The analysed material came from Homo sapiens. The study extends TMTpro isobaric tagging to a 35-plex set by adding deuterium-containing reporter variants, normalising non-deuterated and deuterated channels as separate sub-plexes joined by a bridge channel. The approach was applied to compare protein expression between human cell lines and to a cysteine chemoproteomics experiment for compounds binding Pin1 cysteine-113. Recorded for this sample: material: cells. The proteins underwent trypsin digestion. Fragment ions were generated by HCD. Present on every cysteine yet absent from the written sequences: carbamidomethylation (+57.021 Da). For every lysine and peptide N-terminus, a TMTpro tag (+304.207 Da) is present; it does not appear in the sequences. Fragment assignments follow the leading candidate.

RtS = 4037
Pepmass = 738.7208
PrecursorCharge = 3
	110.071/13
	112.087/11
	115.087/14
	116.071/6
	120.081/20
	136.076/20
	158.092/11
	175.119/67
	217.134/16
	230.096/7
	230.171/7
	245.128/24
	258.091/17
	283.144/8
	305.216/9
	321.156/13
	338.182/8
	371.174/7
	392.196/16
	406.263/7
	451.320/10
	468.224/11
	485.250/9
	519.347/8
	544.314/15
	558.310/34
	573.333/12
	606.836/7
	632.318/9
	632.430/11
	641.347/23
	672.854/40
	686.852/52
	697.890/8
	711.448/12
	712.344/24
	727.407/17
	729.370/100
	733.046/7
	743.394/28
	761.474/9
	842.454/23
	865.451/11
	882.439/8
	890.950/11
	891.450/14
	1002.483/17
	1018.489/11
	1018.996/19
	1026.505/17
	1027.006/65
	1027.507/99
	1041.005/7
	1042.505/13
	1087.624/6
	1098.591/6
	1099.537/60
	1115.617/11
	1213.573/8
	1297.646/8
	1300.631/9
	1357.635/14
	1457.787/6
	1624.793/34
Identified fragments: 175.12 = y1, 338.18 = y2, 485.25 = y3, 632.32 = y4, 729.37 = y5, 842.45 = y6, 1002.48 = y7, 1099.54 = y8, 1213.57 = y9, 1357.64 = y11, 1624.79 = y14, 890.95 = y15^2, 1115.62 = b8, 558.31 = b8^2, 606.84 = b9^2, 686.85 = b10^2, 743.39 = b11^2, 865.45 = b13^2, 158.09 = y1-17, 321.16 = y2-17, 468.22 = y3-17, 712.34 = y5-17, 882.44 = y15-17^2, 573.33 = b2-17, 727.41 = b4-17, 1098.59 = b8-17, 406.26 = a1, 1087.62 = a8, 733.05 = parent-17^3, 217.13 = int PF-28, 230.10 = int PC-28, 245.13 = int PF, 258.09 = int PC, 371.17 = int PCI, 392.20 = int PFF, 112.09 = R-17 immonium, 120.08 = F immonium, 136.08 = Y immonium, 305.22 = cleaved tag, 891.45 = y15^2 isotope
Suggested sequence: ERPGLGSNPCIPFFYR (99%)
Mods: only the fixed ones
Theoretical neutral mass: 2213.1376 Da
Error: +1.3 ppm
Backbone bonds with an ion: 12 of 15
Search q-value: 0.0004
Source protein: Golgin subfamily A member 2 (GOLGA2, Q08379)
Location: 975-990
Protein's organism: Homo sapiens
Observed mass: 2213.141 Da